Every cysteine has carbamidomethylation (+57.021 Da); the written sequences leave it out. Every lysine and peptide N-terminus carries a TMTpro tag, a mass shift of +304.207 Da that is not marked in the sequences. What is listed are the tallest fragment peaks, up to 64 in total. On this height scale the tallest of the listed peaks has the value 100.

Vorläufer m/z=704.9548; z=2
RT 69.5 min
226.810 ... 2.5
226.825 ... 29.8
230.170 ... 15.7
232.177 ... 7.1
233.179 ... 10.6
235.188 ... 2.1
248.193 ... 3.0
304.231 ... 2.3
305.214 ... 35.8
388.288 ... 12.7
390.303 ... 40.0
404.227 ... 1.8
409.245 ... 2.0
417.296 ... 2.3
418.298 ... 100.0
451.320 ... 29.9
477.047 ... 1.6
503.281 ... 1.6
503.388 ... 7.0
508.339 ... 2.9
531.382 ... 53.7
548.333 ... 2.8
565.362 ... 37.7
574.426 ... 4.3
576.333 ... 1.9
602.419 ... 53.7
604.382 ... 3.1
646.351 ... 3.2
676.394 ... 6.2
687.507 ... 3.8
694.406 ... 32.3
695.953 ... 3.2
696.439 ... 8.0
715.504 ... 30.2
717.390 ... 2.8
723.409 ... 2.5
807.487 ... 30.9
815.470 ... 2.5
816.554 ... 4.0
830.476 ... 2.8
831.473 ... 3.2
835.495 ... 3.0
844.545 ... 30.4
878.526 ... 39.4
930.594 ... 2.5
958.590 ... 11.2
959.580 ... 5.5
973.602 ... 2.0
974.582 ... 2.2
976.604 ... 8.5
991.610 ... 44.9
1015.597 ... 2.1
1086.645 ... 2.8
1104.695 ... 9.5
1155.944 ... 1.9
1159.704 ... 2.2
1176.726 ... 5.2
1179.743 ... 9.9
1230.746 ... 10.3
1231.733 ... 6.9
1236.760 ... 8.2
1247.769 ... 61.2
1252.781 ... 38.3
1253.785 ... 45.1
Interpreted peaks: whole tag 305.214 | a(1) 390.303 | b(1) 418.298 | y(1) 451.320 | a(2) 503.388 | b(2) 531.382 | y(2)-NH3 548.333 | y(2) 565.362 | a(3) 574.426 | b(3) 602.419 | y(3)-H2O 676.394 | a(4) 687.507 | y(3) 694.406 | precursor-H2O++ 695.953 | precursor-NH3++ 696.439 | b(4) 715.504 | y(4) 807.487 | a(5) 816.554 | b(5) 844.545 | y(5) 878.526 | a(6) 930.594 | b(6) 958.590 | y(6)-H2O 973.602 | y(6)-NH3 974.582 | y(6) 991.610
Interpretation: IIALENK
Probability: 0.98
Mods: only the fixed ones
Molecular formula: C52[13C]14H115N11[15N]4O17
Explained intensity: 64%
Bonds covered: 6 of 6
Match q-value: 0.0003
From protein: Adventurous gliding motility protein T (aglT, Q6MPL6)
Residues: 269-275
Precursor neutral mass: 1407.895 Da
Stretches of unproven order: none

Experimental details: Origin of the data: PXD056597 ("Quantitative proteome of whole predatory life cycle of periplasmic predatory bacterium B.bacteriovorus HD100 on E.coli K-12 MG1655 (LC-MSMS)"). organism=Bdellovibrio bacteriovorus HD100. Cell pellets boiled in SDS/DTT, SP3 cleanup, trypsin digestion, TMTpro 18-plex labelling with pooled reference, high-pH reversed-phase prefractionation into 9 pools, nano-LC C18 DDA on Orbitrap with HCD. Recorded for this sample: strain: HD100 and K-12 MG1655; material: cell pellet; genotype: wild type; medium: Ca/HEPES buffer. Peptides were produced with trypsin as the protease. Acquisition instrument: Orbitrap Fusion Lumos.